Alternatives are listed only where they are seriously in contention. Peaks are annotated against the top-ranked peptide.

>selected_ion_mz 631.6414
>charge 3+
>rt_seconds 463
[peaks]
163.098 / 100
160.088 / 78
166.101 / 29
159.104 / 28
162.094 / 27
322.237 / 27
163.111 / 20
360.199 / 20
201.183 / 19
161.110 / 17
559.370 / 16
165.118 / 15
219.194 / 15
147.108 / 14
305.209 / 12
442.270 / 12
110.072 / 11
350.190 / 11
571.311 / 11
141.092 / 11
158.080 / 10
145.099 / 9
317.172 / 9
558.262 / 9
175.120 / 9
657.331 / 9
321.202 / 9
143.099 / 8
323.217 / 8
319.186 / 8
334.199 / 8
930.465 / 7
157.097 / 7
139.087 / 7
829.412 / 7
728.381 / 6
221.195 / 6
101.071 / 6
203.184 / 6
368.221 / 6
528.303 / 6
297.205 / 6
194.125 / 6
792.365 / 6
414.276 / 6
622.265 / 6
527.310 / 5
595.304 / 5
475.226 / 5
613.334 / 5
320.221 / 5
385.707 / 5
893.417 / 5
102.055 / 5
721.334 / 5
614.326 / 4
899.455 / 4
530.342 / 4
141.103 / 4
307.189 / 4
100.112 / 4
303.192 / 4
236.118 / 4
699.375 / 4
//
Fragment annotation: 175.120 is y1 +R, 360.199 is y3 +GQ, 475.226 is y4 +D, 622.265 is y5 +M[Oxidation], 721.334 is y6 +V, 792.365 is y7 +A, 893.417 is y8 +T, 442.270 is b1 +[iTRAQ8plex]-H, 571.311 is b2 +E, 699.375 is b3 +Q, 350.190 is b3++, 385.707 is b4++ +A, 899.455 is b5 +E, 558.262 is y5-CH4SO, 657.331 is y6-CH4SO, 829.412 is y8-CH4SO, 930.465 is y9-CH4SO, 414.276 is a1, 101.071 is immonium Q, 102.055 is immonium E, 110.072 is immonium H
Putative IDs:
1. [iTRAQ8plex]-HEQAETTAVM[Oxidation]DGQR (99%)
Formula: C69[13C]7H125N24[15N]O29S
Theoretical neutral mass: 1891.9001 Da
Cleavages seen: 12 of 13
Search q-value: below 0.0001

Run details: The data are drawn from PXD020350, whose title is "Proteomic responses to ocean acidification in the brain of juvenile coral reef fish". The origin of the sample is Acanthochromis polyacanthus. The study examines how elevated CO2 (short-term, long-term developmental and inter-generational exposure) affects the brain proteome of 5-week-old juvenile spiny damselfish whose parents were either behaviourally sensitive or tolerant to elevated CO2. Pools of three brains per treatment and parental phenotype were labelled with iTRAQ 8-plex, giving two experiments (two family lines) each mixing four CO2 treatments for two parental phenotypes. Sample details: material: whole brain; time: juvenile, 5 weeks old; extract: protein, tryptic peptides, SCX fractionated; mixed channels: control and elevated CO2 (short-term, long-term, inter-generational) for sensitive and tolerant parental phenotypes. Digestion was done with trypsin. Acquisition was done on Q Exactive HF.